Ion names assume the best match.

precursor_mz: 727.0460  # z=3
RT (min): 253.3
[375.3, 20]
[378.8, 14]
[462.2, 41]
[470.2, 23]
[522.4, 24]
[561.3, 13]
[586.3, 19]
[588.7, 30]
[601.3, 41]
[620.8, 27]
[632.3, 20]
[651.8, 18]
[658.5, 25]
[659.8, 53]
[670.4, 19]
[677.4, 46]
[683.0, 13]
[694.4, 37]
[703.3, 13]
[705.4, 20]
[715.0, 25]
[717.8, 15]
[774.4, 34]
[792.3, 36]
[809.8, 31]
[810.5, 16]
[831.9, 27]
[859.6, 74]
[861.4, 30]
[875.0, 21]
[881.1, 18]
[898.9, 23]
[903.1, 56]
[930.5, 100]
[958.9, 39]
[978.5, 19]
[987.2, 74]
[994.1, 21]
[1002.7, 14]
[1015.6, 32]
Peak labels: 677.4 y(6), 774.4 y(7) +P, 861.4 y(8) +S, 705.4 b(4), 586.3 b(8) 2+, 659.8 b(9) 2+ +F, 881.1 b(13) 2+, 987.2 b(15) 2+ +VL, 1015.6 b(16) 2+ +G, 694.4 b(10)-H2O 2+, 930.5 b(6) or b(14) 2+
Interpretation: [TMT6plex]-FQISPQLQFSPEEVLGM 0.90
Calculated mass: 2178.1234 Da
Mass error: -3.3 ppm
Bond coverage: 8 of 16
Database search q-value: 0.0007
Protein: Hypoxia up-regulated protein 1 (Hyou1, Q63617)
Organism: Rattus norvegicus
Cleavage: one end was not made by the enzyme
Residues whose order the peaks leave open: F1-S4, P5-Q8, V14-L15

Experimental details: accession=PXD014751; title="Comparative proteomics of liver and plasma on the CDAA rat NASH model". Sample: Rattus norvegicus. The sample: strain: Han Wistar (RjHan:WI); time: 12 weeks on diet; diet: CDAA and CSAA animals mixed in one TMT plex. The peptides result from digestion with trypsin. The mass spectrometer used was Orbitrap Fusion Lumos, with CID as the fragmentation method. Fragment tolerance: 0.5 m/z.